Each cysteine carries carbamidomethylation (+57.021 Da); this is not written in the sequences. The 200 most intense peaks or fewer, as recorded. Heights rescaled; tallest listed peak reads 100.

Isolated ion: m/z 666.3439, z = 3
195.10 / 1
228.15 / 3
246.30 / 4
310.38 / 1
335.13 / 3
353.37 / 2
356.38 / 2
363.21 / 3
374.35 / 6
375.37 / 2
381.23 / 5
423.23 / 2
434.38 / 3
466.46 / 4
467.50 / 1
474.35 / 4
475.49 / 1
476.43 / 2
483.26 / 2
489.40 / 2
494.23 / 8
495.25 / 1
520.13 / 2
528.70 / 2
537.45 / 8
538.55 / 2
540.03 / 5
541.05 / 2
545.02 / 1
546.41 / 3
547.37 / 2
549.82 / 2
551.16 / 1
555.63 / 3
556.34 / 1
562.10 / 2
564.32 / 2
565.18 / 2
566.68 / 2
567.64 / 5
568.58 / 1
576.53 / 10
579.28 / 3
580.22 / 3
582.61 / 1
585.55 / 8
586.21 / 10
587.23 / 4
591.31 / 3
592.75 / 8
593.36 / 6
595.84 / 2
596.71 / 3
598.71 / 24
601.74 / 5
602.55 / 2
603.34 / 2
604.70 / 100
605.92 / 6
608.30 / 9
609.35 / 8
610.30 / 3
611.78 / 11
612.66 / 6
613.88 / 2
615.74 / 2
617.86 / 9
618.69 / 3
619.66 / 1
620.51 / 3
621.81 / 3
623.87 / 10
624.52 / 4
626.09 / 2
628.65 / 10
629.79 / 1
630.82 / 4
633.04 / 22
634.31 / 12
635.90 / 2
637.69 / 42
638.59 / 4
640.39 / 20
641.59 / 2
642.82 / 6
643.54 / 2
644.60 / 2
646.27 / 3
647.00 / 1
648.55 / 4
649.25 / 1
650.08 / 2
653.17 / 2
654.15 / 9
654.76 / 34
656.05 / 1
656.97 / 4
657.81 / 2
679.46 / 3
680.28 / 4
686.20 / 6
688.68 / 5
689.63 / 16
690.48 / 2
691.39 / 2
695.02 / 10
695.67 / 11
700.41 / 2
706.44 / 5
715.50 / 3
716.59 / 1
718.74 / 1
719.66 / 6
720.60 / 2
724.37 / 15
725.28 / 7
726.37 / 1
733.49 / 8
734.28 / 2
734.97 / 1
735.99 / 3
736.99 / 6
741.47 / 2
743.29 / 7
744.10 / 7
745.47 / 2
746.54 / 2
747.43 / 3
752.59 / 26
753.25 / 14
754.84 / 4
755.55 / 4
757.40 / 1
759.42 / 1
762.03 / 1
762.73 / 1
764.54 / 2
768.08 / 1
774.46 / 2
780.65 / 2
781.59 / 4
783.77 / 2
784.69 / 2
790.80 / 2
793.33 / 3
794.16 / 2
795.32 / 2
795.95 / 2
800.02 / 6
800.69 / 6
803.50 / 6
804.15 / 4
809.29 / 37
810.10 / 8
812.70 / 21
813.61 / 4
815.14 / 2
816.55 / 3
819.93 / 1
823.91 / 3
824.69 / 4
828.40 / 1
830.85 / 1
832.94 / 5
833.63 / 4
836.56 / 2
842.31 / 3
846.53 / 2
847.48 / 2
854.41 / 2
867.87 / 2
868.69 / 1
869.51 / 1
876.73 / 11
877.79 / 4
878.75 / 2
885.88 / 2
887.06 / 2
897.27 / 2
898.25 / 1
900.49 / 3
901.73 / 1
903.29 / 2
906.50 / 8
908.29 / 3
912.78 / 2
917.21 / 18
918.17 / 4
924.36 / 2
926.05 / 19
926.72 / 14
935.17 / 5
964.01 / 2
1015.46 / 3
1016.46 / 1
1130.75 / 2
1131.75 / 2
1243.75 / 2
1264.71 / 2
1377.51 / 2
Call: ADGHIDDAERALIMDKVK
Confidence: 99%
Competing matches: none close
Modified residues: none
Chemical formula: C84H141N25O29S
Calculated monoisotopic mass: 1996.0048 Da
Error: +2.5 ppm
Share of listed intensity explained: 38%
Bonds covered: 13 of 17
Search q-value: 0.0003
Order not shown by the fragments: A1-D2, G3-H4, A8-E9, R10-A11
Interpreted peaks: 246.30: y2, 374.35: y3, 381.23: b4, 489.40: y4, 494.23: b5, 495.25: b5 iso1, 537.45: y9 2+, 576.53: b11 2+, 604.70: y16 3+, 617.86: b17 3+, 623.87: b12-H2O 2+, 633.04: b12 2+, 637.69: y11 2+, 689.63: b13 2+, 695.02: y12 2+, 724.37: b7, 725.28: b7 iso1, 733.49: y6, 752.59: y13 2+, 809.29: y14 2+, 812.70: b15 2+, 846.53: y7, 876.73: b16 2+, 924.36: b9, 926.05: b17 2+

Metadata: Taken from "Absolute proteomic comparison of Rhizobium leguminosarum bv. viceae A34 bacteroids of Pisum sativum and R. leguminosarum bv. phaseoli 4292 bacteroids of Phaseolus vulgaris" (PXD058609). Experimental condition: material: root nodule bacteroids. Digestion enzyme: trypsin. Acquisition details: instrument LTQ Orbitrap, fragmentation CID. Low-resolution MS/MS; allow 0.5 m/z on fragment masses.